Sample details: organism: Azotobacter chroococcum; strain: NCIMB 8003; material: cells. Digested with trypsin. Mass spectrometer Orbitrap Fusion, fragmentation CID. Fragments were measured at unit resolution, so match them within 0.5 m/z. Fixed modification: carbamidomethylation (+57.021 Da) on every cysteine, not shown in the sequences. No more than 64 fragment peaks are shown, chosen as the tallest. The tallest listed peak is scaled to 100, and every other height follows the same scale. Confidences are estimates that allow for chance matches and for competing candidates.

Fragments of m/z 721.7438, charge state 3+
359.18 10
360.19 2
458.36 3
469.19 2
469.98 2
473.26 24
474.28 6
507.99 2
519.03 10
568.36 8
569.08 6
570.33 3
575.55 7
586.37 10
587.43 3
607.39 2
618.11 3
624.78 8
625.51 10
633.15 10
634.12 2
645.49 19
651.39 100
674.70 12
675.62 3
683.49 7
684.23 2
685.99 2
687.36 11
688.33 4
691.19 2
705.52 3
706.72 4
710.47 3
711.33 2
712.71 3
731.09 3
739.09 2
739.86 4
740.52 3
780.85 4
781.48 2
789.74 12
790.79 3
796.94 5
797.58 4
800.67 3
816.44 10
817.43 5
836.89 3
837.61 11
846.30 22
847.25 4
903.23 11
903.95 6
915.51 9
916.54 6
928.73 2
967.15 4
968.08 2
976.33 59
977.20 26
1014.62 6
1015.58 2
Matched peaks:
mz,ion
359.18,y3
473.26,y4
586.37,y5
687.36,y6
816.44,y7
915.51,y8
1014.62,y9
976.33,y18++
651.39,y18+++
519.03,b10++
674.70,b13++
789.74,b15++
846.30,b16++
903.23,b17++
568.36,y5-H2O
360.19,y3 iso1
474.28,y4 iso1
587.43,y5 iso1
688.33,y6 iso1
817.43,y7 iso1
916.54,y8 iso1
1015.58,y9 iso1
Best match: VIPGNRPSNTLVVETLNPSR (confidence 90%)
Measured neutral mass: 2162.210 Da